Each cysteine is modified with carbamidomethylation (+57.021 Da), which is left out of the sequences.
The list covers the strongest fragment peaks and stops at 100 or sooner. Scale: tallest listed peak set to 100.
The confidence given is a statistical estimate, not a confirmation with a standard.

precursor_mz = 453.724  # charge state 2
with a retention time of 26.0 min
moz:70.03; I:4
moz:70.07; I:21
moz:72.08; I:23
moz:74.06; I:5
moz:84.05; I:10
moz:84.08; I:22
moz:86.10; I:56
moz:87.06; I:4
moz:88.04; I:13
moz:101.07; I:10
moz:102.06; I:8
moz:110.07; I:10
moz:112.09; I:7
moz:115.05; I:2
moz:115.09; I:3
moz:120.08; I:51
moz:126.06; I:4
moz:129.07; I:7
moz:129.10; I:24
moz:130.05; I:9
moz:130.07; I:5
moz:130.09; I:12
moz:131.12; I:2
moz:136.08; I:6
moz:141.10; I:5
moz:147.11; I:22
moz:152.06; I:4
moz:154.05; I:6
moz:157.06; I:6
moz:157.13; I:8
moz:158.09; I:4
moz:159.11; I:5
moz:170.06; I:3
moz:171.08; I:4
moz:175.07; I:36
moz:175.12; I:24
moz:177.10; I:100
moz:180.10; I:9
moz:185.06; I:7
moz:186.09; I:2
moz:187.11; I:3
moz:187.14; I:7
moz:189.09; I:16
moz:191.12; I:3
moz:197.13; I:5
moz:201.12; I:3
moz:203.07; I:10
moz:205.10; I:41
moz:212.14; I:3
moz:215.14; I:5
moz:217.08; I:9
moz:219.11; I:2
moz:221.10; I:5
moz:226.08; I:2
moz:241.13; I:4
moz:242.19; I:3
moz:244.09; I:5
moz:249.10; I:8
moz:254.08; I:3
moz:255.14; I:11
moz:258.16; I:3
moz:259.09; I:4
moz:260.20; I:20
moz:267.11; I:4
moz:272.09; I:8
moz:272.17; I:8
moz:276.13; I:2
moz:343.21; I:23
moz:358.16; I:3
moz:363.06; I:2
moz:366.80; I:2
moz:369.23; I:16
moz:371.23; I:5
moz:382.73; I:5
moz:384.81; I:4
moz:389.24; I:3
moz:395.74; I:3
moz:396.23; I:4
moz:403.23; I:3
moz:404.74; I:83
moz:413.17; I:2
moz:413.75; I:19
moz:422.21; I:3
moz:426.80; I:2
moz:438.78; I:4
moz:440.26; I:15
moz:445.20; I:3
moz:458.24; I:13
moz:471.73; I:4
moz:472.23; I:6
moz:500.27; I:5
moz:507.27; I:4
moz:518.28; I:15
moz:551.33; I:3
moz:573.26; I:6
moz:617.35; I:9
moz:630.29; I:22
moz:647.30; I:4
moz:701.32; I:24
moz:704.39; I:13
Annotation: 72.08: imm(V), 84.05: imm(E-H2O), 84.08: imm(K-NH3), 86.10: imm(L/I), 88.04: a1, 102.06: imm(E), 129.10: y1-H2O, 130.09: y1-NH3, 147.11: y1, 175.07: a2, 185.06: b2-H2O, 203.07: b2, 242.19: y2-H2O, 260.20: y2, 272.09: b3-H2O, 358.16: VEE internal, 371.23: y3-H2O, 389.24: y3, 445.20: SVEE internal, 500.27: y4-H2O, 518.28: y4, 617.35: y5, 704.39: y6
Candidates:
  DSSVEELK [0.99]
Modifications: none
Calculated mass: 905.4342 Da
Intensity explained: 30%
Bonds covered: 6 of 7
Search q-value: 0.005
Source protein: RNA polymerase II-associated protein 3 (RPAP3, Q9H6T3)
Order taken from the database: D1-S2

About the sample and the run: The sample material stems from Homo sapiens. The sample: time: 3 h; method: label-free. The enzyme used for digestion was trypsin. The fragments were produced by HCD.